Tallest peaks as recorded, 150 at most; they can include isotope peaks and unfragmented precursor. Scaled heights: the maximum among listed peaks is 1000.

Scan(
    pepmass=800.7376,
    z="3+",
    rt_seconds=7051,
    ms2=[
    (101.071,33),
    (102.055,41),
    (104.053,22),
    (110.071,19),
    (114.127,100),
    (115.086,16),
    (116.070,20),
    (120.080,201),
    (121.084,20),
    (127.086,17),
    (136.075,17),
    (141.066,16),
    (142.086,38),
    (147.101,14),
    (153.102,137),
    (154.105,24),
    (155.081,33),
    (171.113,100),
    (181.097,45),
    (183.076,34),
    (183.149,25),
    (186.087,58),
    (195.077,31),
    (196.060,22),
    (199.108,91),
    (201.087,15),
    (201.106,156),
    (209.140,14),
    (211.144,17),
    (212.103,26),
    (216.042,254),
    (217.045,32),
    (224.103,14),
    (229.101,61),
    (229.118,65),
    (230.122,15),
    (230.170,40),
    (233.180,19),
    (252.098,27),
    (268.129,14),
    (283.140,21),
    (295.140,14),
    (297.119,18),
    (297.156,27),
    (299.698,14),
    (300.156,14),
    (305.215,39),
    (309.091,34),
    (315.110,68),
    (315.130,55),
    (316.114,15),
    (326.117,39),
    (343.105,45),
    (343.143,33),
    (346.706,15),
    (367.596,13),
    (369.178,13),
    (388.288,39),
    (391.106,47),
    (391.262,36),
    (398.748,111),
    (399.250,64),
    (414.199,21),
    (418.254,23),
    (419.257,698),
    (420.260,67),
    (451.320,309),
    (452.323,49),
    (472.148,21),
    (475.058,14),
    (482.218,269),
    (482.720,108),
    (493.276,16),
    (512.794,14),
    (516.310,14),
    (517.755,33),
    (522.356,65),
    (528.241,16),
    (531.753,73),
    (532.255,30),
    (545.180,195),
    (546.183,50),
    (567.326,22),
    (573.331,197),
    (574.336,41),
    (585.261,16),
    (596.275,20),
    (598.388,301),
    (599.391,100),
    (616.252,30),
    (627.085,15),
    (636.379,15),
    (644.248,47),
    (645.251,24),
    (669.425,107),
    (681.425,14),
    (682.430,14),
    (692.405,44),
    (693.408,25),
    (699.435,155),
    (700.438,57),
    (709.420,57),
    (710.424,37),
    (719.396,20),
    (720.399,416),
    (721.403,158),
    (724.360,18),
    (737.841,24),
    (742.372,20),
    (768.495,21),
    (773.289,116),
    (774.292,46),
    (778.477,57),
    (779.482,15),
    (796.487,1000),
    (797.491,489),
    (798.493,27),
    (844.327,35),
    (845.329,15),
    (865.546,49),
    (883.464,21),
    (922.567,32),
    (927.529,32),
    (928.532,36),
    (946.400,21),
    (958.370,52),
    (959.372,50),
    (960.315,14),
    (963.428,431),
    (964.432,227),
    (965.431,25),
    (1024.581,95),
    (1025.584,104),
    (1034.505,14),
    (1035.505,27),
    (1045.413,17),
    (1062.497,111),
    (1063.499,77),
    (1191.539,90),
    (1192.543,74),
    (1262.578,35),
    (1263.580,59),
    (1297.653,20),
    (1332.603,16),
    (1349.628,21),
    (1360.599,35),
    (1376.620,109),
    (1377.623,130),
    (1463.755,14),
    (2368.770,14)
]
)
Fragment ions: 102.055: imm. E, 104.053: imm. M, 120.080: imm. F, 121.084: imm. F M+1, 127.086: PG-28 internal, 136.075: imm. Y, 155.081: PG internal, 171.113: PT-28 internal, 181.097: PT-18 internal, 183.076: EA-18 internal, 186.087: AN internal, 199.108: PT internal, 201.087: EA internal, 201.106: PM-28 internal, 212.103: NP internal, 216.042: imm. Y(ph), 217.045: imm. Y(ph) M+1, 229.101: PM internal, 229.118: VE internal, 230.122: VE internal M+1, 283.140: ANP internal, 297.119: EAN-18 internal, 299.698: y2^2, 300.156: VEA internal, 305.215: intact tag, 315.110: Y[Phospho]V-28 internal, 315.130: EAN internal, 316.114: Y[Phospho]V-28 internal M+1, 343.105: Y[Phospho]V internal, 343.143: NPM internal, 391.106: FY[Phospho] internal, 391.262: a1, 398.748: y4^2, 399.250: y4^2 M+1, 414.199: VEAN internal, 419.257: b1, 420.260: b1 M+1, 451.320: y1, 452.323: y1 M+1, 472.148: Y[Phospho]VE internal, 512.794: y6^2, 516.310: b2, 545.180: PGFY[Phospho] internal, 546.183: PGFY[Phospho] internal M+1, 573.331: b3, 574.336: b3 M+1, 598.388: y2, 599.391: y2 M+1, 644.248: PGFY[Phospho]V internal, 645.251: PGFY[Phospho]V internal M+1, 681.425: y3-18, 692.405: a4, 693.408: a4 M+1, 699.435: y3, 700.438: y3 M+1, 719.396: y10^2, 720.399: b4, 721.403: b4 M+1, 773.289: PGFY[Phospho]VE internal, 774.292: PGFY[Phospho]VE internal M+1, 778.477: y4-18, 779.482: y4-18 M+1, 796.487: y4, 797.491: y4 M+1, 798.493: y4 M+2, 927.529: y5, 928.532: y5 M+1, 946.400: b5-17, 963.428: b5, 964.432: b5 M+1, 965.431: b5 M+2, 1024.581: y6, 1025.584: y6 M+1, 1034.505: a6, 1062.497: b6, 1063.499: b6 M+1, 1191.539: b7, 1192.543: b7 M+1, 1262.578: b8, 1376.620: b9, 1377.623: b9 M+1
Likeliest peptide: [TMTpro]-NPGFY[Phospho]VEANPMPTFK[TMTpro]
ID confidence: very high
Modified residues: a TMTpro tag on the N-terminus, phosphorylation on Y5 and a TMTpro tag on K15
Molecular formula: C96[13C]14H165N20[15N]4O31PS
Error: +1.2 ppm
Share of listed intensity explained: 78%
Taxon: Homo sapiens
Precursor neutral mass: 2399.191 Da
Residues the ladder does not order: none

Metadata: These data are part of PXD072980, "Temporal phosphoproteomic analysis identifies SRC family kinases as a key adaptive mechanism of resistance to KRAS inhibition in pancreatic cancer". Material from Homo sapiens was analysed. The study asks how KRAS-mutant pancreatic cancer cells adapt to (K)RAS inhibitors, using temporal phosphotyrosine profiling after treatment of cell lines and patient-derived models. Treatment time points are multiplexed with TMT, so each run holds several conditions of one model. Peptides were produced with trypsin as the protease. For these measurements the instrument was Orbitrap Exploris 480 and fragmentation was done by HCD.